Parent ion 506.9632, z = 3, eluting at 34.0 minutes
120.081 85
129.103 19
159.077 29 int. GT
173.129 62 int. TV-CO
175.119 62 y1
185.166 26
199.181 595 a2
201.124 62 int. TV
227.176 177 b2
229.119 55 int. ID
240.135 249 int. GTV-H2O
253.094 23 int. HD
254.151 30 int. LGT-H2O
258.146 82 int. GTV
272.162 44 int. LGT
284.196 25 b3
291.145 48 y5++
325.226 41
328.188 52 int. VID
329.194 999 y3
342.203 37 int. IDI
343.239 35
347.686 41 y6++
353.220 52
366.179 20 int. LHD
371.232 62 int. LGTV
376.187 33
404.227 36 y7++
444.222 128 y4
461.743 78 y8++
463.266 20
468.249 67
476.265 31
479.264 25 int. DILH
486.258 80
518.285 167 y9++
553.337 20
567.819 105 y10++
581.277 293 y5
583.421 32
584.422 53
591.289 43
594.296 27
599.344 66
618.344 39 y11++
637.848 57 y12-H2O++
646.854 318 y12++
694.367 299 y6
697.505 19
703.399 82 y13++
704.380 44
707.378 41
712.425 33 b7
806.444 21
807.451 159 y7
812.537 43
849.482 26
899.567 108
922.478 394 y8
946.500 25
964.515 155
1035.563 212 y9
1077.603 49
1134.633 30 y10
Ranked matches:
- ILGTVIDILHDPGR (0.99)
Modifications: none; Elemental formula: C68H115N19O20; Calculated monoisotopic mass: 1517.8566 Da; From protein: Large ribosomal subunit protein uL2 (rpl2, Q6LX08); Location: 42-55; Measured neutral mass: 1517.868 Da

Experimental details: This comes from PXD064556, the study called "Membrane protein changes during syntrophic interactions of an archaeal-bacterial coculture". The study covers Nitratidesulfovibrio vulgaris str. Hildenborough and Methanococcus maripaludis S2. Conditions of this sample: material: whole cells; medium: CCMA medium, anaerobic, 37 °C; time: stationary phase. Enzyme used for proteolysis: trypsin. Spectra from Orbitrap Exploris 480, fragmentation method HCD.